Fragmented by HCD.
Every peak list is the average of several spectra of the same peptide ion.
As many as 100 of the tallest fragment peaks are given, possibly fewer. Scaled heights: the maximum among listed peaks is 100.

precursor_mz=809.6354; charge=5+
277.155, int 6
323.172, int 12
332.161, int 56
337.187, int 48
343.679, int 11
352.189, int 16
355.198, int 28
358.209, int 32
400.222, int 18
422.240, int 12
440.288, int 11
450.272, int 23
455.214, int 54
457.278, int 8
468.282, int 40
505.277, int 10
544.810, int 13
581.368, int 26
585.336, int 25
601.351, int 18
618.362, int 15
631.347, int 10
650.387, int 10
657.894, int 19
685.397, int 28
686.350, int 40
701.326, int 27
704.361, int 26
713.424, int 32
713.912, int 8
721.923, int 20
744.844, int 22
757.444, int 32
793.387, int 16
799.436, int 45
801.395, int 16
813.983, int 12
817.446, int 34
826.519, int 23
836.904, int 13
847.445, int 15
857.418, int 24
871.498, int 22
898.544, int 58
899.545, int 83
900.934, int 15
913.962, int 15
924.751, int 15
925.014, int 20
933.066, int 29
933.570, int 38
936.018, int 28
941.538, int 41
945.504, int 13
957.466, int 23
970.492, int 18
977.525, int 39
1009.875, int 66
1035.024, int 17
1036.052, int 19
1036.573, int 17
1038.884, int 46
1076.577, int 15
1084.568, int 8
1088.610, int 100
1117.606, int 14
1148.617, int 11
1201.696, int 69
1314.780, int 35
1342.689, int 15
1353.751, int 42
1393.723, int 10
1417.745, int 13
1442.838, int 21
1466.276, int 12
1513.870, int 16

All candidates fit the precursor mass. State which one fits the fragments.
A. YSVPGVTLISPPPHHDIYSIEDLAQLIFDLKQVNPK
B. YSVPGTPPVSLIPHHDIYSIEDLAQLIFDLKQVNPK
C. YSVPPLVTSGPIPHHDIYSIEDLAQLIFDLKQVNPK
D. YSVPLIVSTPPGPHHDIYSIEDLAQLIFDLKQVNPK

The answer is A, YSVPGVTLISPPPHHDIYSIEDLAQLIFDLKQVNPK. Looking at matched b and y ions, we get 25 for A, 22 for B, 22 for C and 22 for D.

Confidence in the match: high
Explained peaks:
| m/z | ion |
|---|---|
| 358.209 | y3 |
| 457.278 | y4 |
| 585.336 | y5 |
| 826.519 | y7 |
| 941.538 | y8 |
| 1088.610 | y9 |
| 544.810 | y9²⁺ |
| 1201.696 | y10 |
| 601.351 | y10²⁺ |
| 1314.780 | y11 |
| 657.894 | y11²⁺ |
| 1442.838 | y12 |
| 721.923 | y12²⁺ |
| 1513.870 | y13 |
| 757.444 | y13²⁺ |
| 813.983 | y14²⁺ |
| 871.498 | y15²⁺ |
| 936.018 | y16²⁺ |
| 1117.606 | y19²⁺ |
| 977.525 | y25³⁺ |
| 1009.875 | y26³⁺ |
| 1038.884 | y27³⁺ |
| 1076.577 | y28³⁺ |
| 704.361 | b7 |
| 817.446 | b8 |
| 332.161 | b3-H2O |
| 686.350 | b7-H2O |
| 799.436 | b8-H2O |
| 277.155 | IY internal |
| 355.198 | PGVT internal |
| 468.282 | PGVTL internal |
| 581.368 | PGVTLI internal |